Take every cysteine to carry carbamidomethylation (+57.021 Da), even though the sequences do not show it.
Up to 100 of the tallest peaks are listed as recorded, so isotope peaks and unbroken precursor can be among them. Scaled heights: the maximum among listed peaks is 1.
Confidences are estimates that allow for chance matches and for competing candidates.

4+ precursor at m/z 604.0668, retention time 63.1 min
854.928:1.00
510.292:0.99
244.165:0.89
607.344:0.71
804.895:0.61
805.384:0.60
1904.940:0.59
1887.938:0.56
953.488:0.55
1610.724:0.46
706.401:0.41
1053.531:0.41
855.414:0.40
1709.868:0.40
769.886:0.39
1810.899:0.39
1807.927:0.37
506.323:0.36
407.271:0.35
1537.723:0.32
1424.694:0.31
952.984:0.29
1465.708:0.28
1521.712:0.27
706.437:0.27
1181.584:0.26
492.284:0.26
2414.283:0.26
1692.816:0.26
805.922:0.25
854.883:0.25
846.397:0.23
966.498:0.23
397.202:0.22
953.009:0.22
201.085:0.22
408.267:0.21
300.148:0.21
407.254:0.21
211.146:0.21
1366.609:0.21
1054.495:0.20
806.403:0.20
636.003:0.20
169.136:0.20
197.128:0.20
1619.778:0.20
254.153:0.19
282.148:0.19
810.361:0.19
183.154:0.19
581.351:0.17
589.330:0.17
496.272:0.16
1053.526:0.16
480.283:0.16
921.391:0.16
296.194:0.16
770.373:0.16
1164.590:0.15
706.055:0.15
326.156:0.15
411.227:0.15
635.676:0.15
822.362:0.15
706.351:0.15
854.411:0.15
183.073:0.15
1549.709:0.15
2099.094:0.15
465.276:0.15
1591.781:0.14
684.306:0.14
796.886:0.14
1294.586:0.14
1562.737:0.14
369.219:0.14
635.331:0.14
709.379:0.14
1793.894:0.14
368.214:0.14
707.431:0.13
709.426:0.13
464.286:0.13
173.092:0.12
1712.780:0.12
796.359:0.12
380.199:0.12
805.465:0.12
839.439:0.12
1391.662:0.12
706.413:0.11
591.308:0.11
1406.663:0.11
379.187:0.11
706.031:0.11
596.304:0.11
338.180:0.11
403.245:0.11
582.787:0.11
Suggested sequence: EAVPLPVVANNQQSQEQTHVPK
Confidence in the match: 99%
Other contenders: -
Modified residues: none
Molecular formula: C104H169N31O35
Error: -0.7 ppm
Matched intensity: 29%
Cleavages seen: 13 of 21
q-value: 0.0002
Species: Fasciola hepatica
Neutral mass: 2412.238 Da
Order not fixed by the main ion series: E1-A2, V3-P4, N10-Q12, Q15-Q17, H19-V20, P21-K22
Annotation:
173.092	a2
183.073	b2-H2O
201.085	b2
244.165	y2
282.148	b3-H2O
338.180	int THV
397.202	b4
480.283	y4
492.284	b5-H2O
510.292	b5
581.351	y5
582.787	y10-NH3++
589.330	b6-H2O
591.308	y10++
607.344	b6
635.331	y17+++
706.413	b7
804.895	y14++
805.465	b8
854.411	y15++
966.498	y8
1053.531	y9
1181.584	y10
1406.663	y12-NH3
1537.723	y13

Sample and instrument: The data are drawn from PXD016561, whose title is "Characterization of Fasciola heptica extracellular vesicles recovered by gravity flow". The sample comes from Fasciola hepatica. Extracellular vesicles from 5 h adult worm excretory-secretory culture, concentrated by gravity flow dialysis (1000 kDa) and 0.2 µm filtered; in-solution trypsin digestion, C18 stage tip, nanoLC-ESI-MS/MS on Orbitrap Fusion, Mascot/Scaffold search. Experimental condition: material: extracellular vesicles from excretory-secretory products; time: adult stage, 5 h culture; extract: gravity flow dialysis isolation. Protease: trypsin.